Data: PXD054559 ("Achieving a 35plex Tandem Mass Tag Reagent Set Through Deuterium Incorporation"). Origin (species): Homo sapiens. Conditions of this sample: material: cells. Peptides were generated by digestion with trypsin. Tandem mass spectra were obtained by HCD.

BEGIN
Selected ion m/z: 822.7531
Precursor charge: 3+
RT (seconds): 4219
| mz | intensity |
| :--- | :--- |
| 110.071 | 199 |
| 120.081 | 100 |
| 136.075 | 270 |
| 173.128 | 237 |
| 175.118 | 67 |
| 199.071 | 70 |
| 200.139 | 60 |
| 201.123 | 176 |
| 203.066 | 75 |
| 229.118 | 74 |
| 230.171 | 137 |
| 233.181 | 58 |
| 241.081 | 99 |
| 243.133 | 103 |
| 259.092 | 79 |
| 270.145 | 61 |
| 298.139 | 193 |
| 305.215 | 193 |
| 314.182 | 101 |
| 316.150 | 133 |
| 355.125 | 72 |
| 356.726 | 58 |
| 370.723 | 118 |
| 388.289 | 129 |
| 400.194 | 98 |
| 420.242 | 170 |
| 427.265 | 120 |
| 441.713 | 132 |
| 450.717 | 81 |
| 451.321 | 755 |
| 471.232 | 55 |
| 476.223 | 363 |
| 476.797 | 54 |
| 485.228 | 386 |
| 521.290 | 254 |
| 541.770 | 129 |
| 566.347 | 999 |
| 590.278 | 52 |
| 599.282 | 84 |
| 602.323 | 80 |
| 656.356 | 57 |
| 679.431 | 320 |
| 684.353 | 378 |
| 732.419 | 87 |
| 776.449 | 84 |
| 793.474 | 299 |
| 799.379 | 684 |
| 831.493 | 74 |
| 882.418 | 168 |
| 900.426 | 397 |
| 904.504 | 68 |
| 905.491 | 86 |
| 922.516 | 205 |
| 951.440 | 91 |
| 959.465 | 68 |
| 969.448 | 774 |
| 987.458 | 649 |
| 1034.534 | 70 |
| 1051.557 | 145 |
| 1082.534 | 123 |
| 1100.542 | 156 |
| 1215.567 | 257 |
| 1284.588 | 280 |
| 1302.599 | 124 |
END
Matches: {"[TMTpro]-DTYDTSIDSLEENLDK[TMTpro]": "confident"}
Mods: a TMTpro tag on the N-terminus and a TMTpro tag on K16
Monoisotopic mass: 2465.2306 Da
Precursor mass error: +2.8 ppm
Source protein: Isoform 3 of Ligand-dependent corepressor (LCOR, Q96JN0-3)
Protein's organism: Homo sapiens
Neutral mass: 2465.237 Da
Order taken from the database: none
Ions assigned: 566.347 -> y2; 969.448 -> b6-H2O; 451.321 -> y1; 799.379 -> b4; 987.458 -> b6; 900.426 -> b5; 684.353 -> b3; 679.431 -> y3; 793.474 -> y4; 1284.588 -> b9-H2O; 136.075 -> imm Y; 1215.567 -> b8; 521.290 -> b2; 173.128 -> int(SI-CO); 922.516 -> y5; 298.139 -> int(SID-H2O); 305.215 -> cleaved tag; 201.123 -> int(SI); 420.242 -> b1; 882.418 -> b5-H2O; 1100.542 -> b7; 1051.557 -> y6; 316.150 -> int(SID); 1302.599 -> b9; 1082.534 -> b7-H2O; 243.133 -> int(LE); 241.081 -> int(EE-H2O); 905.491 -> y5-NH3; 776.449 -> y4-NH3; 259.092 -> int(EE); 203.066 -> int(DS); 229.118 -> int(ID); 1034.534 -> y6-NH3; 959.465 -> a6; 904.504 -> y5-H2O; 656.356 -> a3